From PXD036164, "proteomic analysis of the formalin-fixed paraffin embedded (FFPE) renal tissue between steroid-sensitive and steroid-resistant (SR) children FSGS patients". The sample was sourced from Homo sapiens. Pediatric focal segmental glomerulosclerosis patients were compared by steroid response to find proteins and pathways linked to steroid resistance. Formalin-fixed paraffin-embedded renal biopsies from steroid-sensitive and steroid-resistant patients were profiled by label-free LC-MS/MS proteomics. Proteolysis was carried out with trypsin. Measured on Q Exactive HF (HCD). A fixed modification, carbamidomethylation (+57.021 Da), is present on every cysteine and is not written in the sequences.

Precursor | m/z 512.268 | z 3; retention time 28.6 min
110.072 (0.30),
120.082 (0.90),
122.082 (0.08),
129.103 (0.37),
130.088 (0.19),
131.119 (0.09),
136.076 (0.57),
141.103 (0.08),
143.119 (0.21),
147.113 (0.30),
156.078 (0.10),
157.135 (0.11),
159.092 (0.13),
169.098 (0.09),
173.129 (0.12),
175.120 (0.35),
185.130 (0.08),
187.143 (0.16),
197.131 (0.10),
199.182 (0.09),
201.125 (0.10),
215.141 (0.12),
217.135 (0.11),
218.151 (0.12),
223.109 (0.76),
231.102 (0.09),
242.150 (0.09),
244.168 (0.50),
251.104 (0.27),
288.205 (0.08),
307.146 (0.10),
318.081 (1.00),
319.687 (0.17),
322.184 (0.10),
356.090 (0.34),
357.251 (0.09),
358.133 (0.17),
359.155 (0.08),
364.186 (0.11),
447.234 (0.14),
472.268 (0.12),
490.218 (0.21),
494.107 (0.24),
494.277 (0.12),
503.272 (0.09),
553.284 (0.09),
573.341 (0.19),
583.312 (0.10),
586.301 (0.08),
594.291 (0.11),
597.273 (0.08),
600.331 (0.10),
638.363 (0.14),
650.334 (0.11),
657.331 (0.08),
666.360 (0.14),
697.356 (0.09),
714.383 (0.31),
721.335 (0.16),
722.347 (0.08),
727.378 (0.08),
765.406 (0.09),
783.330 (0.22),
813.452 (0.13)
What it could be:
#1 SYLTEQVNQDLPK: firm
PTMs: none | Formula: C67H107N17O24 | Theoretical neutral mass: 1533.7675 Da | Share of listed intensity explained: 35% | Bonds covered: 9 of 12 | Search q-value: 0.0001 | Protein: Phosphoenolpyruvate carboxykinase [GTP], mitochondrial (PCK2, Q16822) | Species: Homo sapiens | Precursor neutral mass: 1533.782 Da
Assigned peaks: y1 = 147.113, y2 = 244.168, y3 = 357.251, y4 = 472.268, y5 = 600.331, y6 = 714.383, y7 = 813.452, y10++ = 586.301, b2 = 251.104, b3 = 364.186, b6 = 722.347, y1-H2O = 129.103, y1-NH3 = 130.088, y5-NH3 = 583.312, y6-NH3 = 697.356, a2 = 223.109, int TEQ = 359.155, immonium Y = 136.076